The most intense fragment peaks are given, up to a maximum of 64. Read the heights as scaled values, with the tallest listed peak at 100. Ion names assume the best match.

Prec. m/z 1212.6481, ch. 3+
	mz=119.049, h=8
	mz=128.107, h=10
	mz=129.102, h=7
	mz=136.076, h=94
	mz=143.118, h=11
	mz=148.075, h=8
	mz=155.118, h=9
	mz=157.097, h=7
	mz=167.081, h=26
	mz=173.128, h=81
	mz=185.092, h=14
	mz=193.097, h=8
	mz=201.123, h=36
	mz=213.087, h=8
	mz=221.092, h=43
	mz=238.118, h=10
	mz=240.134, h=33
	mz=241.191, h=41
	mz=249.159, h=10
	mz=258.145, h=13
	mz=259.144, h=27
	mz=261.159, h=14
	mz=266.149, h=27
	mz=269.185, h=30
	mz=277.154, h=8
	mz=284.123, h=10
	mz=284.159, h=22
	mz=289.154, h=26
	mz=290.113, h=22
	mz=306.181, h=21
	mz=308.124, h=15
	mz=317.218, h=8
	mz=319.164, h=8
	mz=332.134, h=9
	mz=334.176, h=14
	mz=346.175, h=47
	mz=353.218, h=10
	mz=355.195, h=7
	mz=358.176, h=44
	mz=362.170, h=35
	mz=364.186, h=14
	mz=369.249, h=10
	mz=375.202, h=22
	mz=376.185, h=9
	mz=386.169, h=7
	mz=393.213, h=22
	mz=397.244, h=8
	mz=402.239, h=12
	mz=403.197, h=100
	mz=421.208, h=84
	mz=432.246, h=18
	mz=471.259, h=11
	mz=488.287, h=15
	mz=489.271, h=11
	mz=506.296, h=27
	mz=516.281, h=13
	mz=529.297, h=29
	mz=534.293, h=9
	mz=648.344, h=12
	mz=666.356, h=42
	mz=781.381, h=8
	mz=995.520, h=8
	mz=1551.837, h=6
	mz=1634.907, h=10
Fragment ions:
ion	m/z
y3+ +AVK	317.218
y4+ +D	432.246
y5+ +P	529.297
y6+ +H	666.356
y7+ +D	781.381
y9+ +TL	995.520
y15+	1634.907
y28++	1551.837
b2+ +SI	201.123
b3+ +Y	364.186
b4+ +G	421.208
b5+ +I	534.293
y1-H2O+	129.102
y6-H2O+	648.344
b3-H2O+	346.175
b4-H2O+	403.197
b5-H2O+	516.281
a2+	173.128
a4+	393.213
a5+	506.296
int PS-CO	157.097
int PS-H2O	167.081
int PS	185.092
int YG-CO	193.097
int PD	213.087
int YG	221.092
int EK-H2O	240.134
int IY-CO	249.159
int EK	258.145
int FL	261.159
int PSV-H2O	266.149
int IY	277.154
int PDA	284.123
int PSV	284.159
int IYG	334.176
int GIPS	355.195
int IPSV	397.244
imm Y	136.076
Ranked matches:
1) SIYGIPSVINSANYVYFLGLEKVLTLDHPDAVK (0.90)
Modified residues: none
Molecular formula: C170H263N39O49
Monoisotopic mass: 3634.9287 Da
Error: -1.7 ppm
Share of listed intensity explained: 68%
Bonds covered: 11 of 32
From protein: Geranylgeranyl pyrophosphate synthase (GGPS1, O95749)
Residues whose order the peaks leave open: S1-I2, P6-L18, G19-L24, T25-L26, A31-K33

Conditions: The sample was taken from Homo sapiens. Fragmentation type: HCD.